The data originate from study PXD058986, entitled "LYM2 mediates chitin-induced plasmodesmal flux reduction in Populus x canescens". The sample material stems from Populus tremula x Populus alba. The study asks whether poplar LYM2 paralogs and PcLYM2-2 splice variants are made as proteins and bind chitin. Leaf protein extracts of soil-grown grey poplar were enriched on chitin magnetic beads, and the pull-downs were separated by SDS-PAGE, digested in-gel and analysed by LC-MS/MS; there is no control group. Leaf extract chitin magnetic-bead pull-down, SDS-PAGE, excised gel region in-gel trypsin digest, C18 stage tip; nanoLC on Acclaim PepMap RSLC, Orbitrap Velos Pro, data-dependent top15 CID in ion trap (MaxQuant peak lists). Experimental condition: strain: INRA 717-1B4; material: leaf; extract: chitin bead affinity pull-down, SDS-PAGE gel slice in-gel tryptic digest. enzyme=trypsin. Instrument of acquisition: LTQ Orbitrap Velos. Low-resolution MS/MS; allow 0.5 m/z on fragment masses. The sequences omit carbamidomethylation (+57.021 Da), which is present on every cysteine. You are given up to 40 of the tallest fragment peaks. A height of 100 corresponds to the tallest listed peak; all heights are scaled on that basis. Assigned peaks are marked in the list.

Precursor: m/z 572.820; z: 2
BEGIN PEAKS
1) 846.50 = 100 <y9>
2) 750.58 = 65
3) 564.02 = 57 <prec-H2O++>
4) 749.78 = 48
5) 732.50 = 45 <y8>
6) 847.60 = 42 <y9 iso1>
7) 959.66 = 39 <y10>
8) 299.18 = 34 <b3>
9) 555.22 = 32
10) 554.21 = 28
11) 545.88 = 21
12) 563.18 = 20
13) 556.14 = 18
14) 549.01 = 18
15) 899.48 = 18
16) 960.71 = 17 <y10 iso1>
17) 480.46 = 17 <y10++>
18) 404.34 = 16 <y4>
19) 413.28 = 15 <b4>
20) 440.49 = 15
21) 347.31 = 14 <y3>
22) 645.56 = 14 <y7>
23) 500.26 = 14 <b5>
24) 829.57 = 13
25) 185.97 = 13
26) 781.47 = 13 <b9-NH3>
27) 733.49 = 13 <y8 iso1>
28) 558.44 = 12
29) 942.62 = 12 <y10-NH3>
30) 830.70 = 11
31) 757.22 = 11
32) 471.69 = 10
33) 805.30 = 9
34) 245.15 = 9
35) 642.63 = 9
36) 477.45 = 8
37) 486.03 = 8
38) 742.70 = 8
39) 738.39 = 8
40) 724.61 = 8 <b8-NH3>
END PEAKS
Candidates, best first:
* NALNSAGLGSIK | 0.99
Formula: C48H85N15O17
Theoretical neutral mass: 1143.6248 Da
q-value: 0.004